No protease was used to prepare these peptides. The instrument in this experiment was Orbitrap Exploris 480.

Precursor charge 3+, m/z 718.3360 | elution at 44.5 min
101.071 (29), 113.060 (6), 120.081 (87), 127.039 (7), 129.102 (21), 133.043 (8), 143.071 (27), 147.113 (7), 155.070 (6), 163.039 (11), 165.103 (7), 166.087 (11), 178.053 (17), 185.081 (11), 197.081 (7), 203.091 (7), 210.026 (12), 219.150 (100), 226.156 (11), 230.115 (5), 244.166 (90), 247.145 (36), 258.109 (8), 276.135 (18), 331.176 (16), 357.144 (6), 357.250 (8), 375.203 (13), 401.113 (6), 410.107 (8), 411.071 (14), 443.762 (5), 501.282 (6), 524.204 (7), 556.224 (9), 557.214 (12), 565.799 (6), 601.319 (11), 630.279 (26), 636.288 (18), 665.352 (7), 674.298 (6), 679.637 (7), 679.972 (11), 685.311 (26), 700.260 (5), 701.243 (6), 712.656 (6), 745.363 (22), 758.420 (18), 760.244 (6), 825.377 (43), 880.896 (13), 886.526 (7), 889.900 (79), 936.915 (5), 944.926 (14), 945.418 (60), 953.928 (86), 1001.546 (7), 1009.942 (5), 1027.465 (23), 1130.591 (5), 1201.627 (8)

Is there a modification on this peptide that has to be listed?
Yes, list carbamidomethylation on C5, carbamidomethylation on C6 and carbamidomethylation on C14.

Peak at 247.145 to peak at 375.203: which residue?
Here the gap is 128.058, a match for glutamine (Q) with its residue mass of 128.059.

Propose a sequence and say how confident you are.
1. VFQEC[Carbamidomethyl]C[Carbamidomethyl]QAEDKGAC[Carbamidomethyl]LLPK [99%]

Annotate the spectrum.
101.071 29 Imm-Q
113.060 6 n/a
120.081 87 Imm-F
127.039 7 n/a
129.102 21 y1-H2O
133.043 8 Imm-C(cam)
143.071 27 n/a
147.113 7 y1
155.070 6 n/a
163.039 11 n/a
165.103 7 n/a
166.087 11 n/a
178.053 17 n/a
185.081 11 n/a
197.081 7 n/a
203.091 7 n/a
210.026 12 n/a
219.150 100 a2
226.156 11 y2-H2O
230.115 5 int. QE-CO
244.166 90 y2
247.145 36 b2
258.109 8 int. QE
276.135 18 int. FQ
331.176 16 n/a
357.144 6 n/a
357.250 8 y3
375.203 13 b3
401.113 6 n/a
410.107 8 n/a
411.071 14 n/a
443.762 5 y8(2+)
501.282 6 y9(2+)
524.204 7 n/a
556.224 9 n/a
557.214 12 n/a
565.799 6 y10(2+)
601.319 11 y11(2+)
630.279 26 n/a
636.288 18 y16(3+)
665.352 7 y12(2+)
674.298 6 n/a
679.637 7 n/a
679.972 11 n/a
685.311 26 y17(3+)
700.260 5 n/a
701.243 6 n/a
712.656 6 parent-NH3(3+)
745.363 22 y13(2+)
758.420 18 y7
760.244 6 n/a
825.377 43 y14(2+)
880.896 13 y15-H2O(2+)
886.526 7 y8
889.900 79 y15(2+)
936.915 5 n/a
944.926 14 y16-H2O(2+)
945.418 60 y16-NH3(2+)
953.928 86 y16(2+)
1001.546 7 y9
1009.942 5 n/a
1027.465 23 y17(2+)
1130.591 5 y10
1201.627 8 y11